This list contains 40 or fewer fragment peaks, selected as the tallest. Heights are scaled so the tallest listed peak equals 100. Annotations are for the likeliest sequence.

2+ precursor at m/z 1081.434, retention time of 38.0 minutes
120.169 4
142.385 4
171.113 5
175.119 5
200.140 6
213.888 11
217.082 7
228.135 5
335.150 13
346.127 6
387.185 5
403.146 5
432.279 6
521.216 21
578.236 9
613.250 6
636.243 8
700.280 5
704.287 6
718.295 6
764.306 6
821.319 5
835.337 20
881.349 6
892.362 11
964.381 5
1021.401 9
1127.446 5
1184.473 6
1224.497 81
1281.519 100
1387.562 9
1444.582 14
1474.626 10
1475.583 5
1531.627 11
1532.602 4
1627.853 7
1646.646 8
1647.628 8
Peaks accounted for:
- 175.119: y1 +R
- 335.150: y2 +C[+57.0215]
- 521.216: y4 +GE
- 636.243: y5 +D
- 764.306: y6 +Q
- 835.337: y7 +A
- 1021.401: y8 +E[+57.0215]
- 1184.473: y9 +Y
- 1281.519: y10 +P
- 1444.582: y11 +Y
- 1531.627: y12 +S
- 1646.646: y13 +D
- 171.113: b2 +GL
- 387.185: b4 +DT
- 718.295: b7 +EDS
- 881.349: b8 +Y
- 613.250: b6-H2O
- 700.280: b7-H2O
- 217.082: internal DT
- 346.127: internal DTE
Sequence: GLDTEDSYPYE[+57.0215]AQDGEC[+57.0215]R
Estimated confidence: favoured, 65%
Precursor neutral mass: 2160.853 Da

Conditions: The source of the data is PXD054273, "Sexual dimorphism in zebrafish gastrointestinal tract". Source organism: Danio rerio. Sample conditions: material: gastrointestinal tract. Digestion of the proteins employed trypsin. The measurements used Q Exactive HF as the mass spectrometer and HCD for fragmentation.